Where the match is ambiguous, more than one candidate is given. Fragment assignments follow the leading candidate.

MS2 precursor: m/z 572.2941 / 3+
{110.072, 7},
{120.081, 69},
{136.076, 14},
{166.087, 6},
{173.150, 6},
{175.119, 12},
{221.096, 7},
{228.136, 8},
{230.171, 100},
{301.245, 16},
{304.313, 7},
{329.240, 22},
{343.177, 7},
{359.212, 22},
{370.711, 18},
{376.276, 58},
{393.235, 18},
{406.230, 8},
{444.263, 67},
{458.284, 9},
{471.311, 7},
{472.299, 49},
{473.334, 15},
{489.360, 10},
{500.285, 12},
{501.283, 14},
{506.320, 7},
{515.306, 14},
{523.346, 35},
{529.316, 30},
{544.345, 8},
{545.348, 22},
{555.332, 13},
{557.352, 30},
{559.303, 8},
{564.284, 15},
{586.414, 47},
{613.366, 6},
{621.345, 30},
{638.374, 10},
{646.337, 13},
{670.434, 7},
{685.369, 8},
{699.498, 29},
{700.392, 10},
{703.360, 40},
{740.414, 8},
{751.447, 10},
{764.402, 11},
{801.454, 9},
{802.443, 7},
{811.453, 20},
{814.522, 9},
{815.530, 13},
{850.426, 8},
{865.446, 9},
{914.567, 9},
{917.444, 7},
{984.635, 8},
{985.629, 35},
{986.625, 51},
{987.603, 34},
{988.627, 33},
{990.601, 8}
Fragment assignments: 175.12 is y1 +R; 564.28 is y4 +LM[Oxidation]E; 764.40 is y6 +SL; 865.45 is y7 +T; 559.30 is b5; 646.34 is b6 +S; 703.36 is b7 +G; 850.43 is b8 +F; 500.29 is y4-CH4SO; 613.37 is y5-CH4SO; 801.45 is y7-CH4SO; 120.08 is F immonium; 230.17 is tag ion
Matches: {"[TMT6plex]-GGGTGSGFTSLLM[Oxidation]ER": 0.85}
PTMs: a TMT 6/10/11-plex tag on the N-terminus and oxidation on M13
Calculated monoisotopic mass: 1713.8559 Da
Mass error: +2.7 ppm
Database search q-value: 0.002
Order taken from the database: G1-G5, S10-L11, L12-E14

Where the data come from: Sampled organism(s): Rattus norvegicus. Sample details: material: adenohypophysis; multiplexed conditions: negative control and GnRH (gonadorelin) treated. The peptides come from proteins digested with trypsin. These are HCD spectra acquired on Q Exactive HF.